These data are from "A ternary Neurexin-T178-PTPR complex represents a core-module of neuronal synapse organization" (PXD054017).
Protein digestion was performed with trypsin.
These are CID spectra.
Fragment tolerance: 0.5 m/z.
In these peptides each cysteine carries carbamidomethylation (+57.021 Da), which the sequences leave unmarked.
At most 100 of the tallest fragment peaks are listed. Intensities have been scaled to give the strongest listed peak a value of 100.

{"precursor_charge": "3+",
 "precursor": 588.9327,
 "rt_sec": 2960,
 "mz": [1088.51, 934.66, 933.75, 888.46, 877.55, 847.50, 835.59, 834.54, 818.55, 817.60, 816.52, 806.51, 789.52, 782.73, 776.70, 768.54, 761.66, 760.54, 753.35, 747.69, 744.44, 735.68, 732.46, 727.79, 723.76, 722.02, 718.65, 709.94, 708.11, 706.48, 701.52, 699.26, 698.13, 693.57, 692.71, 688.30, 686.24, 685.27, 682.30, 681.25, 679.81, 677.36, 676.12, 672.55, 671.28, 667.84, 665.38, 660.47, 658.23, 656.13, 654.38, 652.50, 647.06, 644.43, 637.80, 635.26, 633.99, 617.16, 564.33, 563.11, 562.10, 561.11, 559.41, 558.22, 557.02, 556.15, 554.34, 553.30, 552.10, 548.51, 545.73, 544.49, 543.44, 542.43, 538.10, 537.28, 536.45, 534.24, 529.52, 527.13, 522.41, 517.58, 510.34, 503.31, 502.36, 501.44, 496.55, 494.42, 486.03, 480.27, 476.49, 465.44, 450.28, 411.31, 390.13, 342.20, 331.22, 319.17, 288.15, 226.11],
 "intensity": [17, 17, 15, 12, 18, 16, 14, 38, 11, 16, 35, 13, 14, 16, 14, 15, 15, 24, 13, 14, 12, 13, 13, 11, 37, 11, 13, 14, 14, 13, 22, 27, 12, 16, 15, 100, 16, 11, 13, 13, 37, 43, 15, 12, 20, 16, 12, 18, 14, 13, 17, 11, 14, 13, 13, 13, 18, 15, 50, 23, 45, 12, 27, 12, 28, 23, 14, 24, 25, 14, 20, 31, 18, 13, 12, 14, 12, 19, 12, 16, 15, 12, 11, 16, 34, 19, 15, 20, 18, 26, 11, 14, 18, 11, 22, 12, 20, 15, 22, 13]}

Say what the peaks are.
* 319.17 = y3
* 450.28 = y4
* 564.33 = y5
* 677.36 = y6
* 806.51 = y7
* 877.55 = y8
* 688.30 = y12^2
* 768.54 = y13^2
* 847.50 = y15^2
* 390.13 = b4
* 888.46 = b8
* 480.27 = b9^2
* 1088.51 = b10
* 544.49 = b10^2
* 723.76 = b13^2

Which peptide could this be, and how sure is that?
ASACPLCQAELNMGSR
Conf.: 0.99
Alternative assignments: n/a

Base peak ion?
That's y12^2 at m/z 688.30, in other words the last 12 residues (PLCQAELNMGSR), charge 2+.

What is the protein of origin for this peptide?
Protein bassoon (Bsn, O88737, Mus musculus), residues 461 to 476.

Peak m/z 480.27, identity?
m/z 480.27 corresponds to b9^2, i.e. the first 9 residues (ASACPLCQA), charge 2+.